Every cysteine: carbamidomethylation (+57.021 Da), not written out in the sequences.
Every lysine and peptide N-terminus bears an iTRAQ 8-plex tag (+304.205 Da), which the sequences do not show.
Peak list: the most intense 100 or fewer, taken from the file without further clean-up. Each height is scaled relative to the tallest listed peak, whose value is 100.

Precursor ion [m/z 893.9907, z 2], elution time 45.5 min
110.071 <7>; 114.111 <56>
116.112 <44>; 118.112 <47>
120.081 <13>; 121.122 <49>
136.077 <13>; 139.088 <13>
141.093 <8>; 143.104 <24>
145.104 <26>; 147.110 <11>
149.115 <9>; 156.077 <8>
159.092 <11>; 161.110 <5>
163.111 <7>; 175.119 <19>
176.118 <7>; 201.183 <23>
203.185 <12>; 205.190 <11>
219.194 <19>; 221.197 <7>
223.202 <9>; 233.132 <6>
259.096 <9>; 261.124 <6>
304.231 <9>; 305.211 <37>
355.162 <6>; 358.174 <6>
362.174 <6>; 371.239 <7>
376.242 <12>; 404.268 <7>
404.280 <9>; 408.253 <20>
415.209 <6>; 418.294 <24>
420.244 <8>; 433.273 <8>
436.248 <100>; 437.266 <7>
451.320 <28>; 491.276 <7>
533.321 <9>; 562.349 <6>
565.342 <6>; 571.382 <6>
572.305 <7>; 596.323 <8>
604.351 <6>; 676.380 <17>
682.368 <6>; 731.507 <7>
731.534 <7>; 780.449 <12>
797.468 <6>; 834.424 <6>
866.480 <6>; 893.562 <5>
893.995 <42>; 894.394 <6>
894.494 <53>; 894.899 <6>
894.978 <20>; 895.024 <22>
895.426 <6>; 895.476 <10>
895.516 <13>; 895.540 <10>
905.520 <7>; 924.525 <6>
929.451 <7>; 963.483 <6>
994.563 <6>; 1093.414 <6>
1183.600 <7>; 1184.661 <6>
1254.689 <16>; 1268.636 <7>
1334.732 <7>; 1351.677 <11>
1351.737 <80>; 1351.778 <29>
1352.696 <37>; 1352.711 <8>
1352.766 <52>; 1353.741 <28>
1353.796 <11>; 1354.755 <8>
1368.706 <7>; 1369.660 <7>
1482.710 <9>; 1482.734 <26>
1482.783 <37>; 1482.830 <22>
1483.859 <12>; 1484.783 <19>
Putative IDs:
- MPPYTIVYFPVR: 0.98
Elemental formula: C80[13C]7H131N18[15N]O19S; Theoretical neutral mass: 1785.9795 Da; Precursor error: -7.1 ppm; Neutral mass: 1785.967 Da; Stretches of unproven order: P3-Y4, T5-I6, V7-F9, P10-V11
Ion assignments: 175.119 y1; 371.239 y3; 780.449 y6; 994.563 y8; 1254.689 y10; 1351.737 y11; 676.380 y11++; 436.248 b1; 1334.732 y11-NH3; 408.253 a1; 893.995 precursor++; 358.174 int(PPY); 572.305 int(PPYTI); 136.077 immonium Y; 305.211 cleaved tag; 114.111 tag reporter; 116.112 tag reporter; 118.112 tag reporter; 121.122 tag reporter; 894.494 precursor++ 13C

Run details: The sample was taken from Felis catus. Conditions of this sample: time: 7 days post-infection. Protein cleavage by trypsin. Spectra from TripleTOF 5600.